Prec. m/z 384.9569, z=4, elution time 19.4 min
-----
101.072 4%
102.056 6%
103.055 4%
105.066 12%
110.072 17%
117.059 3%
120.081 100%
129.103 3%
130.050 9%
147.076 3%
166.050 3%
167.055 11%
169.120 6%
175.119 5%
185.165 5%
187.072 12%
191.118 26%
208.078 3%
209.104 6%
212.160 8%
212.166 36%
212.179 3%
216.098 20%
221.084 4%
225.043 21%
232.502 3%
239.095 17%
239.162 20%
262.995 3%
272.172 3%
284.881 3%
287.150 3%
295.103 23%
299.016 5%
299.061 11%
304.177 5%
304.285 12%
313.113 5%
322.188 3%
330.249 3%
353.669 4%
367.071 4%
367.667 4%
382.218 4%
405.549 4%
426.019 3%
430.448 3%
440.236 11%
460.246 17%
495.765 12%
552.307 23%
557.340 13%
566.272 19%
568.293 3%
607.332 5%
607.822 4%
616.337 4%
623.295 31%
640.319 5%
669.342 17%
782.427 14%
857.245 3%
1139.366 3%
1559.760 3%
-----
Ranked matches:
1. AFSQIAHLTQHQR (confidence 99%)
Modifications: none; Molecular formula: C67H105N23O19; Monoisotopic mass: 1535.7957 Da; Bonds covered: 9 of 12
Peaks accounted for: imm. Q (101.072); imm. H (110.072); imm. F (120.081); y1 (175.119); a2 (191.118); internal-IAH (322.188); y3 (440.236); y7(2+) (460.246); y8(2+) (495.765); y9(2+) (552.307); y4 (568.293); y10-H2O(2+) (607.332); y10-NH3(2+) (607.822); y10(2+) (616.337); y5 (669.342); y6 (782.427)

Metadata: Species of origin: Homo sapiens. Proteolysis was carried out with trypsin. These are HCD spectra.